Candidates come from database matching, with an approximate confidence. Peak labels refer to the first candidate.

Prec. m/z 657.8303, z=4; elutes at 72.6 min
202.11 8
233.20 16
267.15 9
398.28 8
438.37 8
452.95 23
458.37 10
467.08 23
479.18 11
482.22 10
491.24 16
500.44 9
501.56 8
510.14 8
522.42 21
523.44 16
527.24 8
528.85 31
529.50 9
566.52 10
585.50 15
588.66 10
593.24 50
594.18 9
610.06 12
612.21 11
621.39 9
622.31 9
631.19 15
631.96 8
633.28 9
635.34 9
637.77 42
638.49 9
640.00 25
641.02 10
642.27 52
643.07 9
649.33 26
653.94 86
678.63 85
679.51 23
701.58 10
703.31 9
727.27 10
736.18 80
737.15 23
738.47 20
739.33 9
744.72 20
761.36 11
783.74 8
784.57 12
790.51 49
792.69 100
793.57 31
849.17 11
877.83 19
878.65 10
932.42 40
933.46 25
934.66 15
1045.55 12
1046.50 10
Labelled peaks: a2 233.20; b3 398.28; b7 2+ 438.37; y11 3+ 452.95; b8 2+ 467.08; y12 3+ 491.24; b4-NH3 510.14; y4 522.42; b4 527.24; y13 3+ 528.85; y10 2+ 610.06; b11 2+ 637.77; y11 2+ 678.63; y12 2+ 736.18; y6 738.47; y6 M+1 739.33; y19 3+ 744.72; b6 761.36; y20 3+ 790.51; y13 2+ 792.69; y14 2+ 849.17; y15 2+ 877.83; b8 932.42; b8 M+1 933.46
Putative peptide: M[+15.9949]LHEYANGLLDHRVPQTDVTFR
Confidence: 98%
Modified residues: oxidation on M1 | Molecular formula: C115H178N34O35S | Mass error: +0.2 ppm | Intensity explained: 52% | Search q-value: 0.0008 | Observed mass: 2627.292 Da | Order not shown by the fragments: M1-L2, Y5-A6, R13-Q16, T17-D18, V19-R22

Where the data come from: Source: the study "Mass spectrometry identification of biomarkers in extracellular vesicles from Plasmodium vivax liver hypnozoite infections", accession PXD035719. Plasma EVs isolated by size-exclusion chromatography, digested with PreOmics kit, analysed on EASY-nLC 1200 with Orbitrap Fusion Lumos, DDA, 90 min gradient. Conditions of this sample: material: plasma extracellular vesicles. The digesting enzyme was trypsin. Fragmentation was carried out by HCD, with Orbitrap Fusion Lumos as the instrument. Fragment masses are of low resolution, good to about 0.5 m/z.